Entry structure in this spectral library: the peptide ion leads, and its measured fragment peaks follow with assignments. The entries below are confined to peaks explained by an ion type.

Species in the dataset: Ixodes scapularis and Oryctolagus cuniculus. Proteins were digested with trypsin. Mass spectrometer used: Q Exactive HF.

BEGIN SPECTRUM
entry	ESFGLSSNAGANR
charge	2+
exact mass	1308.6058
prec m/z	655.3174
776.37/999 <y8>
120.08/961 <imm(F)>
689.34/400 <y7>
403.16/363 <b4-H2O>
175.12/316 <y1>
417.22/282 <y4>
346.14/267 <b3-H2O>
602.30/260 <y6>
946.48/260 <y10>
488.26/232 <y5>
199.07/197 <b2-H2O>
889.45/117 <y9>
292.13/108 <internal-SFG>
102.06/107 <a1>
759.34/90 <y8-NH3>
217.08/56 <b2>
189.09/55 <a2>
END SPECTRUM
Conf.: confident